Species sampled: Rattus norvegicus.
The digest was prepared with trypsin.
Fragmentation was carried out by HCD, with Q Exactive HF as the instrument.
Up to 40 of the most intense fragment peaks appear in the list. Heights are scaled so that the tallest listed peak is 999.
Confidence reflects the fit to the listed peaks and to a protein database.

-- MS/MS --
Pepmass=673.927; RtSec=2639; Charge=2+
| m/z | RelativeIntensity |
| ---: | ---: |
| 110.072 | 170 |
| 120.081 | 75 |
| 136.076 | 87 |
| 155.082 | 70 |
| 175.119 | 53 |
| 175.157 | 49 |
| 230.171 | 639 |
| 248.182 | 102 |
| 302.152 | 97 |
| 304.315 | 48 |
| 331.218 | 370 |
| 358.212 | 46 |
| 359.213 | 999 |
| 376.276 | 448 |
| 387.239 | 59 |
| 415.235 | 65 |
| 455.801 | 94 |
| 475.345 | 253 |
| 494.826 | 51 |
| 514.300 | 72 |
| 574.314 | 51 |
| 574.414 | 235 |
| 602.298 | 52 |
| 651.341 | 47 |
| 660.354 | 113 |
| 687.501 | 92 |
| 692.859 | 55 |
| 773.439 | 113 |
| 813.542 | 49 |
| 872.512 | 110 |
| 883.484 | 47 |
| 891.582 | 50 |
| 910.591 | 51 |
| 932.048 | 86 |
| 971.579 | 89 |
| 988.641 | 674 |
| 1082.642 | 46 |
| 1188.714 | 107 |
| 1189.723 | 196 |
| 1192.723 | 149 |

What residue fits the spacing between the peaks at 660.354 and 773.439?
That is a gap of 113.085, so it matches leucine or isoleucine (L/I) (residue mass 113.084).

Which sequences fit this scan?
[TMT6plex]-EPGFIVVK[TMT6plex] (99%)

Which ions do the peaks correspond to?
imm. F at 120.081; int(PG) at 155.082; cleaved tag at 230.171; int(PGF) at 302.152; a1+ at 331.218; b1+ at 359.213; y1+ at 376.276; int(PGFI) at 415.235; y2+ at 475.345; y7++ at 494.826; int(PGFIV) at 514.300; y3+ at 574.414; b4+ at 660.354; y4+ at 687.501; b5+ at 773.439; b6+ at 872.512; y6+ at 891.582; b7+ at 971.579; y7+ at 988.641

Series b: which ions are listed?
b1, b4, b5, b6 and b7.